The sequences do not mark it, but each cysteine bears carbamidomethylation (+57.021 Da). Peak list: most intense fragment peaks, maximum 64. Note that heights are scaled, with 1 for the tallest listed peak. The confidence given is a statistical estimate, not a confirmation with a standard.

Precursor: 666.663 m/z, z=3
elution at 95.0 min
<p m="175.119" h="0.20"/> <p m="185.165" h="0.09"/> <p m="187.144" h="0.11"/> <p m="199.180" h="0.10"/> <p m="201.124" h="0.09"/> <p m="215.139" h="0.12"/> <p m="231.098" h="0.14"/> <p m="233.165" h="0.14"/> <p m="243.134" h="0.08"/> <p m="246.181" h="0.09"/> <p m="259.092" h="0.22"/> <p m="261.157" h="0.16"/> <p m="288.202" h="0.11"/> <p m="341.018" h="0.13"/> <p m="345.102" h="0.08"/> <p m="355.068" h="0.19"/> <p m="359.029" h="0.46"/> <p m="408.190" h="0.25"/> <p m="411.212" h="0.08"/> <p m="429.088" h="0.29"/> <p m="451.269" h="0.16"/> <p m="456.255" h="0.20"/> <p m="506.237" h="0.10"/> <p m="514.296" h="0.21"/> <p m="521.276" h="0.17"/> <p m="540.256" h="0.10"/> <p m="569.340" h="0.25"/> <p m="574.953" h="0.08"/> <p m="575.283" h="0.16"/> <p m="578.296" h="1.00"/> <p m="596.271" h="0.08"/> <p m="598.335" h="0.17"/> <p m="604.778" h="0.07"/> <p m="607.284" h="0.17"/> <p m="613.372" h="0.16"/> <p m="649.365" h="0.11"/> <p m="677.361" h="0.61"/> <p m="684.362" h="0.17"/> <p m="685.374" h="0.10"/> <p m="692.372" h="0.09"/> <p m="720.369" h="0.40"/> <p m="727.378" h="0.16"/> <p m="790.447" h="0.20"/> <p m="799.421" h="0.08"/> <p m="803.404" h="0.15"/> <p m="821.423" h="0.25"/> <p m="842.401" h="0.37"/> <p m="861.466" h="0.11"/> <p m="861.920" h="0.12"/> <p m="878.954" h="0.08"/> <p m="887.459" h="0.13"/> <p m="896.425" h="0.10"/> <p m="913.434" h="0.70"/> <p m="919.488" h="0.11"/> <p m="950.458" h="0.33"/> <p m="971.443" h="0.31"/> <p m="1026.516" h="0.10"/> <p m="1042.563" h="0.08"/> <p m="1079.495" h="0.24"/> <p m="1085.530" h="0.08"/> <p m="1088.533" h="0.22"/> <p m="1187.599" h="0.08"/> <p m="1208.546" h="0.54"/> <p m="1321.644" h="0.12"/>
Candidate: FRSDTITEEELVGLM(+15.99)NK, 0.99
PTMs: oxidation on M15
Formula: C85H140N22O31S
Calculated monoisotopic mass: 1996.9776 Da
Share of listed intensity explained: 51%
Neutral mass: 1996.967 Da
Stretches of unproven order: F1-D4, N16-K17
Marked peaks: 261.157 y2 | 408.190 y3 | 521.276 y4 | 578.296 y5 | 677.361 y6 | 790.447 y7 | 919.488 y8 | 506.237 b4 | 607.284 b5 | 720.369 b6 | 821.423 b7 | 411.212 b7++ | 950.458 b8 | 1079.495 b9 | 540.256 b9++ | 1208.546 b10 | 604.778 b10++ | 1321.644 b11 | 514.296 y5-CH4SO | 613.372 y6-CH4SO | 803.404 b7-H2O | 596.271 b10-NH3++ | 692.372 a6 | 187.144 internal TI-CO | 215.139 internal TI | 231.098 internal TE | 243.134 internal EL | 259.092 internal EE
Likely also present: RGEIIDNDLEDEFYLR, 3+, precursor 666.32. Ions: 175.119 y1 | 288.202 y2 | 451.269 y3 | 456.255 b4 | 569.340 b5 | 598.335 y4 | 727.378 y5 | 842.401 y6 | 913.434 b8 | 971.443 y7

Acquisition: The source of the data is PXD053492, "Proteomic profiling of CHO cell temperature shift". Organism: Cricetulus griseus. Experimental condition: strain: CHO-K1 (monoclonal antibody producing); material: cells; medium: SFM-II; treatment: 37 °C (no shift). Cleaved with trypsin. The spectra come from Orbitrap Eclipse, and fragmentation was by HCD.